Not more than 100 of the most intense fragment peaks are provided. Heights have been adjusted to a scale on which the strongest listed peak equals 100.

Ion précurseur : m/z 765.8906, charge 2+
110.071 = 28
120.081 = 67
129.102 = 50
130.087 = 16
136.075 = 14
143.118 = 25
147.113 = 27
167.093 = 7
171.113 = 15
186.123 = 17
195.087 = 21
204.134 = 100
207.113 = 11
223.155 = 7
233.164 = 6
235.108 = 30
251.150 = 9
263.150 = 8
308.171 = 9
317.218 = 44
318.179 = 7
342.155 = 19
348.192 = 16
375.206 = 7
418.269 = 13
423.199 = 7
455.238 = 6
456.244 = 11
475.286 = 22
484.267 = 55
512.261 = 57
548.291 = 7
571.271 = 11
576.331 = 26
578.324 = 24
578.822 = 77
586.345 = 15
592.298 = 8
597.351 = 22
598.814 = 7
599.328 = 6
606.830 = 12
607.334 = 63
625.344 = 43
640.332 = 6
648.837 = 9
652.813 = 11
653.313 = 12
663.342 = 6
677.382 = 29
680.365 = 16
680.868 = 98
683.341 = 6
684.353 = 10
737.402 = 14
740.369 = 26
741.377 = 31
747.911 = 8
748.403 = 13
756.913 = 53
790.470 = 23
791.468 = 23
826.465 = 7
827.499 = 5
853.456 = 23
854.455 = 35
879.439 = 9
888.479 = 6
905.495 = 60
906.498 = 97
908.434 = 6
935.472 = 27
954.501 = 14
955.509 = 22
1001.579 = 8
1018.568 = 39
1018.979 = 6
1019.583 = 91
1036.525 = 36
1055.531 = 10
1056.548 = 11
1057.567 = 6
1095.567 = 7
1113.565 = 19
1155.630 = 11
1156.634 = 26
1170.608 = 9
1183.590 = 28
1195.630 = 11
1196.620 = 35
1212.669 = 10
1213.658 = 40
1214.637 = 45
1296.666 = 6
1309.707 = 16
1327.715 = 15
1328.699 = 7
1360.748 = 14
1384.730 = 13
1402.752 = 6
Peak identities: 120.081 is immonium F | 129.102 is y(1)-18 | 1036.525 is y(8) | 235.108 is b(2) | 1183.590 is y(9) | 147.113 is y(1) | 935.472 is y(7) | 130.087 is y(1)-17 | 348.192 is b(3) | 586.345 is y(4) | 136.075 is immonium Y | 207.113 is a(2) | 684.353 is y(11)^2+ | 648.837 is y(10)^2+ | 592.298 is y(9)^2+ | 640.332 is y(10)-17^2+ | 1296.666 is y(10)
Interpretation: YALFTGEYPWRK, highly likely
Modifications: none | Theoretical neutral mass: 1529.7667 Da | Precursor neutral mass: 1529.767 Da | Stretches of unproven order: G6-Y8, P9-R11
Probably co-isolated: GLFGHIDITTGTLGK, charge 2, m/z 765.42; its peaks: 171.113 is b(2) | 204.134 is y(2) | 317.218 is y(3) | 318.179 is b(3) | 418.269 is y(4) | 475.286 is y(5) | 512.261 is b(5) | 576.331 is y(6) | 625.344 is b(6) | 677.382 is y(7) | 740.369 is b(7) | 790.470 is y(8) | 853.456 is b(8) | 905.495 is y(9) | 954.501 is b(9) | 1155.630 is y(11)

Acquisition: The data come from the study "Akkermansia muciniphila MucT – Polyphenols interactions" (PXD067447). Source organism: Akkermansia muciniphila ATCC BAA-835. The study examines how the gut bacterium Akkermansia muciniphila MucT adapts at the proteome level to dietary proanthocyanidins, with attention to iron acquisition and xenosiderophore uptake. Cultures were grown in basal medium with cranberry PACs, grape skin PACs, urolithin A or a vehicle control, in triplicate, and harvested after 12 and 21 hours. Recorded for this sample: strain: MucT (ATCC BAA-835); material: cells; medium: basal medium; treatment: vehicle control; time: 12 h. Cleavage enzyme: trypsin. MS instrument: Orbitrap Exploris 480 | fragmentation: HCD.